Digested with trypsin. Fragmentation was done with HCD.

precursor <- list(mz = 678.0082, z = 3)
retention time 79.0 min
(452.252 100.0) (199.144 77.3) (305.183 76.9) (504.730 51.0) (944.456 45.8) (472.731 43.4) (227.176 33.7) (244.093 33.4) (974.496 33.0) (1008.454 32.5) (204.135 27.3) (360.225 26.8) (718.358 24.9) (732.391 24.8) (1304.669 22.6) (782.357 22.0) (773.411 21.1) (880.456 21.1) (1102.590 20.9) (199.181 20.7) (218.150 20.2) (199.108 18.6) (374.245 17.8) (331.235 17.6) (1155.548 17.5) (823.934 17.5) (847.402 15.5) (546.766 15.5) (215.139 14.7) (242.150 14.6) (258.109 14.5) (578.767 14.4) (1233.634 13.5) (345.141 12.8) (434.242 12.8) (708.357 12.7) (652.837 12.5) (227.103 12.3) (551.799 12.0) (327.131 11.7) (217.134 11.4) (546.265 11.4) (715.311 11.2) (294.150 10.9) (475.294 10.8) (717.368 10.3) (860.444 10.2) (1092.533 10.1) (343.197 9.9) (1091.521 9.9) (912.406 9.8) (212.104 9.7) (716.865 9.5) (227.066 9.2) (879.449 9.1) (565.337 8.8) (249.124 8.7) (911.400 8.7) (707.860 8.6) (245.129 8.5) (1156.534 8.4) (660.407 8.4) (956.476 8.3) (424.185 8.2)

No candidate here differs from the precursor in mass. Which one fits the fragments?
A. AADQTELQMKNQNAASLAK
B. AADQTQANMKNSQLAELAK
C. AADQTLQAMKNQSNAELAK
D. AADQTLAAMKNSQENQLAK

Final answer: C, AADQTLQAMKNQSNAELAK.

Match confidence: firm, 99%
Peak labels:
218.150	y2
258.109	b3
327.131	internal-DQT-H2O
331.235	y3
343.197	internal-QTL
345.141	internal-DQT
551.799	y10++
652.837	y12++
707.860	y13-H2O++
708.357	y13-NH3++
716.865	y13++
717.368	y13++ M+1
732.391	y7
773.411	y14++
823.934	y15++
860.444	y8
879.449	y16-NH3++
956.476	y9-H2O
974.496	y9
1102.590	y10
1155.548	b11-NH3
1233.634	y11
1304.669	y12